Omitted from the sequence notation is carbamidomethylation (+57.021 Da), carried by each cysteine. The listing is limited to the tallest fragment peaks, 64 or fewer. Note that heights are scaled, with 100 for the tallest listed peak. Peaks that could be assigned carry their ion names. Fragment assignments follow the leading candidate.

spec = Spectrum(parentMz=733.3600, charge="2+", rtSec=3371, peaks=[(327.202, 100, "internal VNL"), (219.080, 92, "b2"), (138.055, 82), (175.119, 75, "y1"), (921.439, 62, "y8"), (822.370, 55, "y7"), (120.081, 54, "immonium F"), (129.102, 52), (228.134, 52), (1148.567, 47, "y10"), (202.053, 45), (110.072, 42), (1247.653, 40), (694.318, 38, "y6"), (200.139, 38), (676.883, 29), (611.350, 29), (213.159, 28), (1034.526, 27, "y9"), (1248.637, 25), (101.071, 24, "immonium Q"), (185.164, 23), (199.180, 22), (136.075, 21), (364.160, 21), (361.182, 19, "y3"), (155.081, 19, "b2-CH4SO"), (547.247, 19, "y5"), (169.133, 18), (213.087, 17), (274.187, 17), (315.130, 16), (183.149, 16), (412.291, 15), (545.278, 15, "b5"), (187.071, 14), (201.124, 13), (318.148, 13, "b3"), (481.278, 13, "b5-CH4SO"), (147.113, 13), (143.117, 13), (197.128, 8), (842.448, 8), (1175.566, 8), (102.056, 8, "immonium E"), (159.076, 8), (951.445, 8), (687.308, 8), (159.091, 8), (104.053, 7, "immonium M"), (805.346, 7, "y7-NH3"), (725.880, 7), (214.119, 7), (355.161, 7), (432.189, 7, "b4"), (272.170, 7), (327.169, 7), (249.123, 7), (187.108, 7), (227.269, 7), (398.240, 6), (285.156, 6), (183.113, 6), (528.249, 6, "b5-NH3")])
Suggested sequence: AM[Oxidation]VNLVQFGEGER
Probability: 0.99
Formula: C62H100N18O21S
Theoretical neutral mass: 1464.7031 Da
Precursor mass error: +1.6 ppm
Bond coverage: 9 of 12
Taxon: Myxococcus xanthus
Precursor neutral mass: 1464.705 Da

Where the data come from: This one is from Myxococcus xanthus DK 1622. Recorded for this sample: strain: DK1622 derivative. The proteins were cleaved with trypsin. The measurements were made on Q Exactive.